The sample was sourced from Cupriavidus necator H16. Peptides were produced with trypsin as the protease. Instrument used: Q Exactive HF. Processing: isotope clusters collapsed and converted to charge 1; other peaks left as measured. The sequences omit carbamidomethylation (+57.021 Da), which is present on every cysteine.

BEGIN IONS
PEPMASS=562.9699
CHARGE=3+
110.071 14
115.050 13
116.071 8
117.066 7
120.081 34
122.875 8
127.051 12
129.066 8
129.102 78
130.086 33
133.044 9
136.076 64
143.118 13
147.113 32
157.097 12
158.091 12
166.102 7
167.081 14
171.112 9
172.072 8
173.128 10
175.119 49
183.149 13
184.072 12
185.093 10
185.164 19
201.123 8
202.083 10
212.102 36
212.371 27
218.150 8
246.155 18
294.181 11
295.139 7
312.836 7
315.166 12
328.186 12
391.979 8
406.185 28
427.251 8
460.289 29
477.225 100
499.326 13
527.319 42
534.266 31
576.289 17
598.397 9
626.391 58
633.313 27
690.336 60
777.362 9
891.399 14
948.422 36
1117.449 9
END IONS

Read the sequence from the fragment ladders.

Taking the precursor at m/z 562.9699 with its charge of 3+, we get a neutral mass of 1685.888 Da.

From the C-terminus, the y series, with water plus one proton (19.018) as its origin:
y1 175.119: +156.101 = R
y2 246.155: +71.036 = A
y3 406.185: +160.030 = C(+57.02)
y4 477.225: +71.040 = A
y5 576.289: +99.064 = V
y6 633.313: +57.024 = G
y7 690.336: +57.023 = G
y8 777.362: +87.026 = S
y ion 891.399: +114.037 = tentatively N, or G + G
y ion 948.422: +57.023 = G
Gap between the last y ion and the whole peptide (MH+): 738.47 = residues left unassigned

Here is the b series, read from the N-terminus and starting from a proton (1.007):
b ion 315.166: +314.159 = a gap that could be K + W
b ion 527.319: +212.153 = a gap that could be L/I + V
b ion 626.391: +99.072 = V

Across the two ladders, b 626.391 to the complement of y 948.422: 113.09 = L/I

Sequence with mass gaps: [314.159][212.153]VLG[114.037]SGGVACAR. I and L are not distinguished.

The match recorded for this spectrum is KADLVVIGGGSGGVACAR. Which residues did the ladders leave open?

The gap of 314.159 is KAD, calculated 314.159.
The gap of 212.153 is LV, calculated 212.152.
The gap of 114.037 is GG, calculated 114.043.
The peptide's calculated mass is 1685.888 Da.

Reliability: 0.99
Identified fragments: 115.050: int GG; 129.102: int GV-28; 133.044: immonium C(cam); 143.118: int IG-28; 157.097: int GV; 158.091: y1-17; 171.112: int IG; 172.072: int GGG; 175.119: y1; 184.072: int GGS-18; 202.083: int GGS; 246.155: y2; 315.166: b3; 328.186: int DLV; 406.185: y3; 427.251: int DLVV; 477.225: y4; 499.326: a5; 527.319: b5; 576.289: y5; 626.391: b6; 633.313: y6; 690.336: y7; 777.362: y8; 891.399: y10; 948.422: y11